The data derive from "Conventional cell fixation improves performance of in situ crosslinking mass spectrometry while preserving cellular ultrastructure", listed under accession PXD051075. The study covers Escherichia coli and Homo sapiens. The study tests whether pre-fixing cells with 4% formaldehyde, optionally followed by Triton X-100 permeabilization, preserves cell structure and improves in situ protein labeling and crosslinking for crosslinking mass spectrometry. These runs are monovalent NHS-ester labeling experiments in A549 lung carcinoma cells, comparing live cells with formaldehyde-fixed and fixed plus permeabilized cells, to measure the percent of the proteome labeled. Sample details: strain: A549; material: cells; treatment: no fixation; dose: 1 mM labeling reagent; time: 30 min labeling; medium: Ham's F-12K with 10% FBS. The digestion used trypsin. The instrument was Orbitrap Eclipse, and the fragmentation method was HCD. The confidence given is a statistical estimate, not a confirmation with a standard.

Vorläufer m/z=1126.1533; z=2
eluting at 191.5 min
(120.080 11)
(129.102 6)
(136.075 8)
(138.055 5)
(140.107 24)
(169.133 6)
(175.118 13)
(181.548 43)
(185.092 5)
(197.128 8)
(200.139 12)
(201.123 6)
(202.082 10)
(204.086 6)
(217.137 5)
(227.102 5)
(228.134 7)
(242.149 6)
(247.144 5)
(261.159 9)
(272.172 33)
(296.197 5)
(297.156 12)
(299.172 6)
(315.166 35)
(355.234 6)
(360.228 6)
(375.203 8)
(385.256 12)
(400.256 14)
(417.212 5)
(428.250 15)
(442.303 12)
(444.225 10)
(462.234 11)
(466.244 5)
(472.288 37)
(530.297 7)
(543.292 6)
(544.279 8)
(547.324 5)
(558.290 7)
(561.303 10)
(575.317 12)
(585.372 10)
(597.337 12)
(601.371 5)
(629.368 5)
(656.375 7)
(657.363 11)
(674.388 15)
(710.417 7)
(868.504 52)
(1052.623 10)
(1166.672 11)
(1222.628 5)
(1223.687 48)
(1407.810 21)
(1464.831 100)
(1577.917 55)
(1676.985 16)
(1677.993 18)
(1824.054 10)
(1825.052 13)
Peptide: LSNIFVIGK(prop)GNK(prop)PWISLPR
Est. probability: 0.90
Molecular formula: C107H171N27O26; Calculated monoisotopic mass: 2250.2889 Da; Intensity explained: 77%; Cleavages seen: 16 of 18; Source protein: Small ribosomal subunit protein eS4, X isoform (RPS4X, P62701); Position in protein: 222-240; Precursor neutral mass: 2250.292 Da; Order not fixed by the main ion series: L1-S2, P13-W14
Annotated peaks: 120.080 -> immonium F | 175.118 -> y1 | 200.139 -> internal NI-CO | 201.123 -> b2 | 202.082 -> internal SN | 228.134 -> internal NI | 242.149 -> internal GK(prop) | 247.144 -> internal FV | 261.159 -> internal IF | 272.172 -> y2 | 297.156 -> b3-H2O | 299.172 -> internal NK(prop) | 315.166 -> b3 | 355.234 -> internal IGK(prop) | 360.228 -> internal IFV | 375.203 -> internal NIF | 385.256 -> y3 | 400.256 -> a4 | 428.250 -> b4 | 462.234 -> internal SNIF | 472.288 -> y4 | 547.324 -> a5 | 558.290 -> b5-NH3 | 575.317 -> b5 | 585.372 -> y5 | 597.337 -> internal PWISL | 656.375 -> b6-H2O | 657.363 -> b6-NH3 | 674.388 -> b6 | 868.504 -> y7 | 1052.623 -> y8 | 1166.672 -> y9 | 1223.687 -> y10 | 1407.810 -> y11 | 1464.831 -> y12 | 1577.917 -> y13 | 1676.985 -> y14 | 1677.993 -> y14 13C | 1824.054 -> y15 | 1825.052 -> y15 13C